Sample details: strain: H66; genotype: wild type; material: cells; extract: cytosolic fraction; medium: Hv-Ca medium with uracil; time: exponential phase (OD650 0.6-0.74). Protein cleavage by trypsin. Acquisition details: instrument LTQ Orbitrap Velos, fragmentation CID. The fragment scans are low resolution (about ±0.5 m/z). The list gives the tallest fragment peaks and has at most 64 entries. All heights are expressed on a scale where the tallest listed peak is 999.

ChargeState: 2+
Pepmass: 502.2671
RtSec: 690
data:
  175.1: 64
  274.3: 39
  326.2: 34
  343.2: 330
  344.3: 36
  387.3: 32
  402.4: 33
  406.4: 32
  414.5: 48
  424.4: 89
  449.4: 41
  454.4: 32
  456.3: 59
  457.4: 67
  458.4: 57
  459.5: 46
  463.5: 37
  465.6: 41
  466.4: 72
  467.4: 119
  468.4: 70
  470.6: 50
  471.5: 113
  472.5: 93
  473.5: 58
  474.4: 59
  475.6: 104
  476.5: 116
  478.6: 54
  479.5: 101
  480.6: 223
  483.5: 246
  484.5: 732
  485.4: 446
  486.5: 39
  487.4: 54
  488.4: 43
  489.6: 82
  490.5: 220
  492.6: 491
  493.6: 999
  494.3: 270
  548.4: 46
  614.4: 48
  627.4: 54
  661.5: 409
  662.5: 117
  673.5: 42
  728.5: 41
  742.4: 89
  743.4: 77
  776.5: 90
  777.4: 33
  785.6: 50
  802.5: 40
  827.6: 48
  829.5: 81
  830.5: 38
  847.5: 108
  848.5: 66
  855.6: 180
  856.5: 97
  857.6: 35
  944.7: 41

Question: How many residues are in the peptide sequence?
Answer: Length: 9 residues.

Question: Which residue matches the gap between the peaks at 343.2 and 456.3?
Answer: The separation is 113.1, consistent with leucine or isoleucine (L/I) at residue mass 113.1.

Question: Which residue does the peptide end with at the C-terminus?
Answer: Arginine, symbol R.

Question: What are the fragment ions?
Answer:
175.1  y1
548.4  y5
661.5  y6
776.5  y7
847.5  y8
424.4  y8^2
343.2  b3
456.3  b4
627.4  b6
728.5  b7
829.5  b8
474.4  y4-NH3
326.2  b3-NH3
493.6  precursor-H2O^2
662.5  y6 isotope
777.4  y7 isotope
848.5  y8 isotope

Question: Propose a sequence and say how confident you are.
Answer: {"RADIGNTTR": 0.99}